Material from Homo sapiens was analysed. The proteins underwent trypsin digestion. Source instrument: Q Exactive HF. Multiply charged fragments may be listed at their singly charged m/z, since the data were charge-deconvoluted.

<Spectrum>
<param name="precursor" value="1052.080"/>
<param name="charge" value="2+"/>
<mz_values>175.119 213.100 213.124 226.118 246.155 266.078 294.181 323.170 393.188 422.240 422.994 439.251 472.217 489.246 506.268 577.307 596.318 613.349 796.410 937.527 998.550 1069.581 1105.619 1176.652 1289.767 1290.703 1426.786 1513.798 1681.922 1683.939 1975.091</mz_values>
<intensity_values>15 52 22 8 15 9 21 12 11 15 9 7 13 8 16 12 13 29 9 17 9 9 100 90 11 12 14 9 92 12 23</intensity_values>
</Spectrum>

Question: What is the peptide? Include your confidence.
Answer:
1) AGPPVPASHIAPAPVQPPMIR (high, 99%)

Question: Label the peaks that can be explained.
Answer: y1 175.119; b3 226.118; internal-PPV 294.181; b4 323.170; internal-PASH 393.188; b5 422.240; internal-PASHI 506.268; internal-PASHIA 577.307; y5-NH3 596.318; y5 613.349; b9-H2O 796.410; y8 937.527; b11 998.550; y10 1105.619; y11 1176.652; y13 1426.786; y16 1681.922; y19 1975.091

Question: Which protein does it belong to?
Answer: AT-rich interactive domain-containing protein 1A (ARID1A, O14497), residues 1616 to 1636.

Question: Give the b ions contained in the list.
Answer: b3, b4, b5 and b11.

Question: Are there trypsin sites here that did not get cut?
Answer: Missed cleavages: none.